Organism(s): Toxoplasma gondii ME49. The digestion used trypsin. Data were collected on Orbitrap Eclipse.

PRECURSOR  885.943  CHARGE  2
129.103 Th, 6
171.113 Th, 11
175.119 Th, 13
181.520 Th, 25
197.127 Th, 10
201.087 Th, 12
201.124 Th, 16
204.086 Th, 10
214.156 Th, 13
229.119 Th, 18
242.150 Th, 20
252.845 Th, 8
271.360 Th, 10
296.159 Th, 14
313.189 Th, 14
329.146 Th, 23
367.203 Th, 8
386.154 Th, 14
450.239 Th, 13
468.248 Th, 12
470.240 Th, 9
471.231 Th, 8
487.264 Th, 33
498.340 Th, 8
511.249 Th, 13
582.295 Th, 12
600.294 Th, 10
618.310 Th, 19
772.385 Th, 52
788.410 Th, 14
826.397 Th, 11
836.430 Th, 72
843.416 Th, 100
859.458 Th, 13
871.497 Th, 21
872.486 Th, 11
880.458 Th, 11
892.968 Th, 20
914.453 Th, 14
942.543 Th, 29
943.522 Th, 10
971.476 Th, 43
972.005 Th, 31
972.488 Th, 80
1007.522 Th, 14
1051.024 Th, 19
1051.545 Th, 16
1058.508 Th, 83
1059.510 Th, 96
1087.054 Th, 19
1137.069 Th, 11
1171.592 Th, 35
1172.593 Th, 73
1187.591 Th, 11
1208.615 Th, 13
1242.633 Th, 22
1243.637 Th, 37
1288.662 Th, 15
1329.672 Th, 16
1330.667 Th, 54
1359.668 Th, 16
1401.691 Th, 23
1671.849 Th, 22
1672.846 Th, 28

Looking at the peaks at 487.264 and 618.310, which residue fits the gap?
The distance between the peaks is 131.046, which fits the residue mass of methionine (M), 131.040.

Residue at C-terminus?
R = arginine.

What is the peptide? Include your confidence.
LGAEASALSGAPGAMPTNR
Assignment confidence: near certain, 98%

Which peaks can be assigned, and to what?
175.119 y1, 487.264 y4, 618.310 y5, 843.416 y8, 914.453 y9, 971.476 y10, 1058.508 y11, 1171.592 y12, 1242.633 y13, 1329.672 y14, 171.113 b2, 242.150 b3, 470.240 y4-NH3, 826.397 y8-NH3, 511.249 b6-H2O, 582.295 b7-H2O, 1007.522 b12-H2O, 214.156 a3, 329.146 int(GAEA), 1059.510 y11 isotope

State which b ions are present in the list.
b2 and b3.

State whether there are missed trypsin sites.
No site was missed.

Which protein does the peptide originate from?
Myb family DNA-binding domain-containing protein (TGME49_275480, S8GDA5), residues 339 to 357.